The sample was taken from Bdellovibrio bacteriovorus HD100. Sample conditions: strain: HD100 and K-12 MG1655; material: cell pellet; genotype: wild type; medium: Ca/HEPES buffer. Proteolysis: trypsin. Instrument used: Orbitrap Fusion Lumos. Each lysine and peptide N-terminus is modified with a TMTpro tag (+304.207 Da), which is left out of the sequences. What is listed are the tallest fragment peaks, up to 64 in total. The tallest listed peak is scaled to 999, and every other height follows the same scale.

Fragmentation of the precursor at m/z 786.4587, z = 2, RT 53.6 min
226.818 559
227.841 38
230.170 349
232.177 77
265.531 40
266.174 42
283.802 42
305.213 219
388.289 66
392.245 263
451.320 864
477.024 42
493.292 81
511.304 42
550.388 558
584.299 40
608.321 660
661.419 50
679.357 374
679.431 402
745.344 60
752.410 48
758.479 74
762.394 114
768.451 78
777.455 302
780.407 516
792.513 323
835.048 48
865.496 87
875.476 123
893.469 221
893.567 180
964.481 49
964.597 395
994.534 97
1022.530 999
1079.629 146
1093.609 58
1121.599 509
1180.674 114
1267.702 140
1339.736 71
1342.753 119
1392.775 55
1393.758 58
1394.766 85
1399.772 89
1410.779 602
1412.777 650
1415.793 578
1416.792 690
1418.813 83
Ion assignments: 305.213: intact tag | 392.245: b1 | 451.320: y1 | 493.292: b2 | 550.388: y2 | 608.321: b3 | 661.419: y3-H2O | 679.357: b4 | 679.431: y3 | 752.410: a5 | 762.394: b5-H2O | 777.455: prec-H2O++ | 780.407: b5 | 792.513: y4 | 875.476: b6-H2O | 893.567: y5 | 964.597: y6 | 994.534: a7 | 1022.530: b7 | 1079.629: y7 | 1093.609: a8 | 1121.599: b8 | 1180.674: y8
Likeliest peptide: STDATLEVK
How sure: 60%
Other candidates: STDATIEVK, 35%
Mass alone cannot separate the I and L versions.
Observed mass: 1570.903 Da